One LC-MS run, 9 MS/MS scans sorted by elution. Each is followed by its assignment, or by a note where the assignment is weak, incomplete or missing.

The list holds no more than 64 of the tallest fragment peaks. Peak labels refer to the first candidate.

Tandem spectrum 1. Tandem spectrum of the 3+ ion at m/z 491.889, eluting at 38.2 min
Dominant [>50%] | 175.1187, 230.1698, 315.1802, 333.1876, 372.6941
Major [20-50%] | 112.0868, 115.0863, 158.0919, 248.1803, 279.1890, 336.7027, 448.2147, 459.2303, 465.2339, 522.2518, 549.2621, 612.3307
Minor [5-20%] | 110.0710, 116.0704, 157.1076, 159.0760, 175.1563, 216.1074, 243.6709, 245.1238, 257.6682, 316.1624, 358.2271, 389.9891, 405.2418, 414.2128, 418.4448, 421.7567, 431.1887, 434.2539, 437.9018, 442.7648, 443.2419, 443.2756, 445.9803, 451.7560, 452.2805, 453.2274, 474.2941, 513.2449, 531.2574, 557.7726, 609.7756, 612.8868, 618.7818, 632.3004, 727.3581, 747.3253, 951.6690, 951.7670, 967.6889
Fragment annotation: 175.1187 = y1+ +R; 333.1876 = y3+ +AS; 448.2147 = y4+ +D; 549.2621 = y5+ +T; 358.2271 = b1+ +[TMT6plex]-Q; 257.6682 = b2++ +R; 315.1802 = b3++ +D; 372.6941 = b4++ +D; 157.1076 = y1-H2O+; 158.0919 = y1-NH3+; 245.1238 = y2-NH3+; 316.1624 = y3-NH3+; 431.1887 = y4-NH3+; 632.3004 = y6-H3PO4+; 747.3253 = y7-H3PO4+; 612.3307 = b3-NH3+; 727.3581 = b4-NH3+; 414.2128 = b5-H3PO4++; 522.2518 = b7-H3PO4++; 557.7726 = b8-H3PO4++; 459.2303 = parent-H3PO4+++; 159.0760 = internal AS; 112.0868 = imm. R-NH3; 230.1698 = whole tag
First choice: [TMT6plex]-QRDDT[Phospho]TDASR
Confidence in the match: 98%
PTMs: a TMT 6/10/11-plex tag on the N-terminus and phosphorylation on T5 | Backbone bonds with an ion: 8 of 9 | Measured neutral mass: 1472.645 Da

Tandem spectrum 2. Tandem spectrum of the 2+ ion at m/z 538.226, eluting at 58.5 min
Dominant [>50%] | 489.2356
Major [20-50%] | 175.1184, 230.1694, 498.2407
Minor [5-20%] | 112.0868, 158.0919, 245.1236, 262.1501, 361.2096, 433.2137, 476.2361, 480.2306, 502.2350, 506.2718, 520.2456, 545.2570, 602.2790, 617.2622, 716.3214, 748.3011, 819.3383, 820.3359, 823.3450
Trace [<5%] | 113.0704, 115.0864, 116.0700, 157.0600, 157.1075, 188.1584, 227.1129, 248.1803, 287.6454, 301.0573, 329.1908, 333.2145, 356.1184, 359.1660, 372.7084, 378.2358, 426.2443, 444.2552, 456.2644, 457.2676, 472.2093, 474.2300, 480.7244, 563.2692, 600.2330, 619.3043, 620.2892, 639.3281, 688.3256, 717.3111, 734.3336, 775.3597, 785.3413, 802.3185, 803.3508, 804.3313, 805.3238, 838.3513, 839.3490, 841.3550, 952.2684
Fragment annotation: 175.1184 = y1+ +R; 262.1501 = y2+ +S; 433.2137 = y4+ +GN; 361.2096 = b1+ +[TMT6plex]-M; 476.2361 = b2+ +D; 157.1075 = y1-H2O+; 158.0919 = y1-NH3+; 245.1236 = y2-NH3+; 359.1660 = y3-NH3+; 502.2350 = y5-H3PO4+; 617.2622 = y6-H3PO4+; 545.2570 = b3-H3PO4+; 602.2790 = b4-H3PO4+; 716.3214 = b5-H3PO4+; 803.3508 = b6-H3PO4+; 333.2145 = a1+; 489.2356 = parent-H3PO4++; 112.0868 = imm. R-NH3; 230.1694 = whole tag
First choice: [TMT6plex]-MDS[Phospho]GNSR
Confidence in the match: 99%
PTMs: a TMT 6/10/11-plex tag on the N-terminus and phosphorylation on S3 | Backbone bonds with an ion: 5 of 6 | Measured neutral mass: 1074.437 Da

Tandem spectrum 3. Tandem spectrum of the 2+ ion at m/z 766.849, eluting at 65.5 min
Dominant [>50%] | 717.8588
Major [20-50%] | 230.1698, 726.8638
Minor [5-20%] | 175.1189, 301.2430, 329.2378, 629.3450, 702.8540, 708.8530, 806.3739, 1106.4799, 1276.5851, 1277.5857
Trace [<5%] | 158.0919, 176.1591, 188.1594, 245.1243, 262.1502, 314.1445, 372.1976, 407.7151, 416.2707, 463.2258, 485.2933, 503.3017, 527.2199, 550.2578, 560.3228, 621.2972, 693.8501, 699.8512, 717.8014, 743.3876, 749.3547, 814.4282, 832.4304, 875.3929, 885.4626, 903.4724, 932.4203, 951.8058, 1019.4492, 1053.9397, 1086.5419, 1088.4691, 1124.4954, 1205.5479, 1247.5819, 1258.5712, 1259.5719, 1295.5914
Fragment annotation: 175.1189 = y1+ +R; 262.1502 = y2+ +S; 463.2258 = y5+ +GGS; 550.2578 = y6+ +S; 621.2972 = y7+ +A; 749.3547 = y9+ +GA; 806.3739 = y10+ +G; 329.2378 = b1+ +[TMT6plex]-V; 416.2707 = b2+ +S; 503.3017 = b3+ +S; 560.3228 = b4+ +G; 158.0919 = y1-NH3+; 245.1243 = y2-NH3+; 875.3929 = y11-H3PO4+; 932.4203 = y12-H3PO4+; 1019.4492 = y13-H3PO4+; 1106.4799 = y14-H3PO4+; 485.2933 = b3-H2O+; 629.3450 = b5-H3PO4+; 743.3876 = b7-H3PO4+; 814.4282 = b8-H3PO4+; 885.4626 = b9-H3PO4+; 1086.5419 = b12-H3PO4+; 301.2430 = a1+; 717.8588 = parent-H3PO4++; 230.1698 = whole tag
First choice: [TMT6plex]-VSSGS[Phospho]GGAASGGSSR
Confidence in the match: 99%
PTMs: a TMT 6/10/11-plex tag on the N-terminus and phosphorylation on S5 | Backbone bonds with an ion: 11 of 14 | Measured neutral mass: 1531.683 Da

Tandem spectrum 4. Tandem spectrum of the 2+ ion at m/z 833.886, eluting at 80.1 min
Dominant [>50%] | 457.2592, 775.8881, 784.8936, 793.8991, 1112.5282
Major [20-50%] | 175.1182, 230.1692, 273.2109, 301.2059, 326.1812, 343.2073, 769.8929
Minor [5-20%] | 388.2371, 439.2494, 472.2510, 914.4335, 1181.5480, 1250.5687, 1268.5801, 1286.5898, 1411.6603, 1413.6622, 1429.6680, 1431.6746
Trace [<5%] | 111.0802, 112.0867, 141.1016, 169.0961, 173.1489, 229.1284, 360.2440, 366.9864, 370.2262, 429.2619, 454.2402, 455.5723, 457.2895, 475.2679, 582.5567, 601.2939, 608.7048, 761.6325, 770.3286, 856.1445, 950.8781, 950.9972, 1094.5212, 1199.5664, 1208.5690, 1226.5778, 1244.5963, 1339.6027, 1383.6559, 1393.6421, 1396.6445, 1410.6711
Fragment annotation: 175.1182 = y1+ +R; 343.2073 = y3+ +PA; 472.2510 = y4+ +E; 601.2939 = y5+ +E; 914.4335 = y8+ +GQQ; 1112.5282 = y10+ +PT; 301.2059 = b1+ +[TMT6plex]-A; 388.2371 = b2+ +S; 229.1284 = y2-NH3+; 326.1812 = y3-NH3+; 454.2402 = y4-H2O+; 1094.5212 = y10-H2O+; 1181.5480 = y11-H3PO4+; 1268.5801 = y12-H3PO4+; 370.2262 = b2-H2O+; 457.2592 = b3-H3PO4+; 1226.5778 = b10-H3PO4+; 273.2109 = a1+; 360.2440 = a2+; 784.8936 = parent-H3PO4++; 141.1016 = internal PA-CO; 169.0961 = internal PA; 112.0867 = imm. R-NH3; 230.1692 = whole tag
First choice: [TMT6plex]-ASS[Phospho]PTGQQEEPAR
Confidence in the match: 85%
Alternatives: [TMT6plex]-ASSPT[Phospho]GQQEEPAR (10%)
PTMs: a TMT 6/10/11-plex tag on the N-terminus and phosphorylation on S3 | Backbone bonds with an ion: 8 of 12 | Measured neutral mass: 1665.757 Da

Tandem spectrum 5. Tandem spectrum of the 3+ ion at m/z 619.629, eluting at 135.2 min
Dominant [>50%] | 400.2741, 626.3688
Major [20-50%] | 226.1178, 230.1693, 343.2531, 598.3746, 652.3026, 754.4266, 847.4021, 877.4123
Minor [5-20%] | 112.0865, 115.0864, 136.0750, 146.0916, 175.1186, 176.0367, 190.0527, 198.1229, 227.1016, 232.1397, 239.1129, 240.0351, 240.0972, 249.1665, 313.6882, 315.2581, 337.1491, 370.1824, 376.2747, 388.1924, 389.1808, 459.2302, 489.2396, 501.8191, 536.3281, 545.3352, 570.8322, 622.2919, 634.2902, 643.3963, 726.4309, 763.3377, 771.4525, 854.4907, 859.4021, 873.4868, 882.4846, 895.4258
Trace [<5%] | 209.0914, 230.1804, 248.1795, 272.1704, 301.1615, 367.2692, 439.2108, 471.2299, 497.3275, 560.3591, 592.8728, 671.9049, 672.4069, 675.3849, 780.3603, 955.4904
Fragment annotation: 175.1186 = y1+ +R; 232.1397 = y2+ +G; 343.2531 = b1+ +[TMT6plex]-L; 400.2741 = b2+ +G; 497.3275 = b3+ +P; 626.3688 = b4+ +E; 754.4266 = b5+ +Q; 882.4846 = b6+ +Q; 301.1615 = y3-H3PO4+; 388.1924 = y4-H3PO4+; 489.2396 = y5-H3PO4+; 652.3026 = y6-H3PO4+; 780.3603 = y7-H3PO4+; 877.4123 = y8-H3PO4+; 439.2108 = y8-H3PO4++; 315.2581 = a1+; 598.3746 = a4+; 726.4309 = a5+; 854.4907 = a6+; 198.1229 = internal QP-CO; 209.0914 = internal PE-H2O; 226.1178 = internal QP; 227.1016 = internal PE; 389.1808 = internal PQY; 112.0865 = imm. R-NH3; 136.0750 = imm. Y; 230.1693 = whole tag
First choice: [TMT6plex]-LGPEQQPQYTSS[Phospho]GR
Confidence in the match: 65%
Alternatives: [TMT6plex]-LGPEQQPQYTS[Phospho]SGR (25%)
Measured neutral mass: 1855.865 Da

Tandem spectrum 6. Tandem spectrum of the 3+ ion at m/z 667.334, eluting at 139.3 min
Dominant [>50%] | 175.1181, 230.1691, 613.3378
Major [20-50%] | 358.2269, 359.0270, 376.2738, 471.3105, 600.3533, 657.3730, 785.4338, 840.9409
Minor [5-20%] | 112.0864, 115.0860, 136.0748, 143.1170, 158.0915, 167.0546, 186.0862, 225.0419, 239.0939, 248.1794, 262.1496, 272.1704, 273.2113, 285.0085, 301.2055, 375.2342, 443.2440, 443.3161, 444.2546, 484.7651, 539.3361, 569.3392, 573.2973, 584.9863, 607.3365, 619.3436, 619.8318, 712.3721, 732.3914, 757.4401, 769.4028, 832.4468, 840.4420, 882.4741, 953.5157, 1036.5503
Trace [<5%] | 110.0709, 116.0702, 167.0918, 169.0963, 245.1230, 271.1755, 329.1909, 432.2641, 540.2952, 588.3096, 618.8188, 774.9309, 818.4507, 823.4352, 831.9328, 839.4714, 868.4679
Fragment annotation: 175.1181 = y1+ +R; 262.1496 = y2+ +S; 375.2342 = y3+ +L; 301.2055 = b1+ +[TMT6plex]-A; 358.2269 = b2+ +G; 471.3105 = b3+ +L; 600.3533 = b4+ +E; 657.3730 = b5+ +G; 785.4338 = b6+ +Q; 158.0915 = y1-NH3+; 245.1230 = y2-NH3+; 444.2546 = y4-H3PO4+; 573.2973 = y5-H3PO4+; 868.4679 = b7-CH4SO+; 273.2113 = a1+; 443.3161 = a3+; 757.4401 = a6+; 112.0864 = imm. R-NH3; 230.1691 = whole tag
First choice: [TMT6plex]-AGLEGQM[Oxidation]AGLRES[Phospho]LSR
Confidence in the match: 99%
PTMs: a TMT 6/10/11-plex tag on the N-terminus, oxidation on M7 and phosphorylation on S13 | Backbone bonds with an ion: 9 of 15 | Measured neutral mass: 1998.980 Da

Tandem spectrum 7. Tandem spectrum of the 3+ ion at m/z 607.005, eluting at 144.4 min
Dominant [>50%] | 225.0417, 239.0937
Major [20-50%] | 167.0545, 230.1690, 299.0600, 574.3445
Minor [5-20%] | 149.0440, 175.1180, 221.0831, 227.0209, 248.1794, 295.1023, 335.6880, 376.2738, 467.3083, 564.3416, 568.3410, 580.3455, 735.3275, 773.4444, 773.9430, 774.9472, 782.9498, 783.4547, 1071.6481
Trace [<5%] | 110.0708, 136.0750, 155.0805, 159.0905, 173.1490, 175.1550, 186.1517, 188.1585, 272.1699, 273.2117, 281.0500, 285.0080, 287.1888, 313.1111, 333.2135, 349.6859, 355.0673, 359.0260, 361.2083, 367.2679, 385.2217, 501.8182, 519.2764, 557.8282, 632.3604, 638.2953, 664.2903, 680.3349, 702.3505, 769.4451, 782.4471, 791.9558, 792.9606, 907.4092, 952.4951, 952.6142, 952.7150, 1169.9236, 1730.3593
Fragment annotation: 376.2738 = y1+ +K[TMT6plex]; 367.2679 = y2++ +K[TMT6plex]; 467.3083 = y4++ +AE; 361.2083 = b1+ +[TMT6plex]-M; 519.2764 = b3+ +GT; 632.3604 = b4+ +L; 501.8182 = y5-H3PO4++; 333.2135 = a1+; 574.3445 = parent-H3PO4+++; 230.1690 = whole tag
First choice: [TMT6plex]-MGTLSS[Phospho]AEK[TMT6plex]K[TMT6plex]
Confidence in the match: 85%
Alternatives: [TMT6plex]-MGTLS[Phospho]SAEK[TMT6plex]K[TMT6plex] (5%)
PTMs: a TMT 6/10/11-plex tag on the N-terminus, phosphorylation on S6, a TMT 6/10/11-plex tag on K9 and a TMT 6/10/11-plex tag on K10 | Backbone bonds with an ion: 6 of 9 | Measured neutral mass: 1817.993 Da

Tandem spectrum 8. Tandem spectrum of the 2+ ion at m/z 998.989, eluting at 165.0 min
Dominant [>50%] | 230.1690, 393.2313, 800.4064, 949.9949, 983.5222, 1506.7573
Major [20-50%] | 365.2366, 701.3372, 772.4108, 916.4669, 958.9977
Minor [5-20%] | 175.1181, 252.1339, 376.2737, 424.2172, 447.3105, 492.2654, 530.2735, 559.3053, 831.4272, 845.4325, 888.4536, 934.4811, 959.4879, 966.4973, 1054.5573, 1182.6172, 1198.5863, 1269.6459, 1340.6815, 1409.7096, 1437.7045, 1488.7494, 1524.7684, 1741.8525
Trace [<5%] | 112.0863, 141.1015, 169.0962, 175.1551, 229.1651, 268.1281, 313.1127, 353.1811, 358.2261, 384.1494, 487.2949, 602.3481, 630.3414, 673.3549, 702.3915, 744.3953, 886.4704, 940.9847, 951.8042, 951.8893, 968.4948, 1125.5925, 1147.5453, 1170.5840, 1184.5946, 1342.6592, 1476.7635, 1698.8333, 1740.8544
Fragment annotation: 175.1181 = y1+ +R; 702.3915 = y8+; 886.4704 = y10+ +PS; 983.5222 = y11+ +P; 492.2654 = y11++; 1054.5573 = y12+ +A; 1125.5925 = y13+ +A; 1182.6172 = y14+ +G; 1269.6459 = y15+ +S; 1340.6815 = y16+ +A; 393.2313 = b1+ +[TMT6plex]-Y; 966.4973 = y11-NH3+; 1409.7096 = y17-H3PO4+; 1506.7573 = y18-H3PO4+; 559.3053 = b3-H3PO4+; 630.3414 = b4-H3PO4+; 845.4325 = b7-H3PO4+; 916.4669 = b8-H3PO4+; 365.2366 = a1+; 949.9949 = parent-H3PO4++; 141.1015 = internal AP-CO; 169.0962 = internal AP; 353.1811 = internal APPS; 424.2172 = internal PPSAA; 112.0863 = imm. R-NH3; 230.1690 = whole tag
First choice: [TMT6plex]-YPS[Phospho]ASGAAPPSAAASLGGR
Confidence in the match: 99%
PTMs: a TMT 6/10/11-plex tag on the N-terminus and phosphorylation on S3 | Backbone bonds with an ion: 10 of 18 | Measured neutral mass: 1995.963 Da

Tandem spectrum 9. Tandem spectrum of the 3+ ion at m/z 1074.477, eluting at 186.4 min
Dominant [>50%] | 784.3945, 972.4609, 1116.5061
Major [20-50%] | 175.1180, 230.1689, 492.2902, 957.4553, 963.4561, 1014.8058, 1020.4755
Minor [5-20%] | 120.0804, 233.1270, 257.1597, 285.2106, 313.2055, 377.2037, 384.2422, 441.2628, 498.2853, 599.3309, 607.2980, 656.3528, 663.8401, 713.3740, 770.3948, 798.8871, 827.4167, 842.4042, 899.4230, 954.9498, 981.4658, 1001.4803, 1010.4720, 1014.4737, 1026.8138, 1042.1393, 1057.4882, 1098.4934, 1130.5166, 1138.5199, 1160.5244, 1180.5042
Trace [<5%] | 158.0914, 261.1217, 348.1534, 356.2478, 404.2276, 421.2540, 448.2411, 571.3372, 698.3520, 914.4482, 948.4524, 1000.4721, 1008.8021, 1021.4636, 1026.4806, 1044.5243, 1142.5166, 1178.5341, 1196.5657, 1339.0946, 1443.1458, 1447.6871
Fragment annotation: 175.1180 = y1+ +R; 421.2540 = y3+ +FV; 492.2902 = y4+ +A; 784.3945 = y6+ +YE; 899.4230 = y7+ +D; 1000.4721 = y8+ +T; 1057.4882 = y9+ +G; 607.2980 = y10++ +R; 663.8401 = y11++ +L; 377.2037 = b1+ +[TMT6plex]-M[Oxidation]; 448.2411 = b2+ +A; 1180.5042 = b12+; 158.0914 = y1-NH3+; 257.1597 = y2-NH3+; 404.2276 = y3-NH3+; 1196.5657 = y10-NH3+; 698.3520 = y12-H3PO4++; 798.8871 = y15-H3PO4++; 842.4042 = y16-H3PO4++; 972.4609 = y18-H3PO4++; 384.2422 = b2-CH4SO+; 441.2628 = b3-CH4SO+; 498.2853 = b4-CH4SO+; 599.3309 = b5-CH4SO+; 656.3528 = b6-CH4SO+; 713.3740 = b7-CH4SO+; 770.3948 = b8-CH4SO+; 827.4167 = b9-CH4SO+; 914.4482 = b10-CH4SO+; 1001.4803 = b11-CH4SO+; 1116.5061 = b12-CH4SO+; 233.1270 = internal PY-CO; 261.1217 = internal PY; 348.1534 = internal PYS; 120.0804 = imm. F; 230.1689 = whole tag
First choice: [TMT6plex]-M[Oxidation]AGGTGGGGSSDPYSGGSS[Phospho]LRGTDYEAFVR
Confidence in the match: 85%
Alternatives: [TMT6plex]-M[Oxidation]AGGTGGGGSSDPYSGGS[Phospho]SLRGTDYEAFVR (10%)
PTMs: a TMT 6/10/11-plex tag on the N-terminus, oxidation on M1 and phosphorylation on S19 | Backbone bonds with an ion: 12 of 29 | Measured neutral mass: 3220.409 Da

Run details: Material from Chlamydomonas reinhardtii was analysed. Sample conditions: method: TMT 6-plex, Q Exactive Plus. Enzymatic digestion was performed using trypsin. The method of fragmentation was HCD.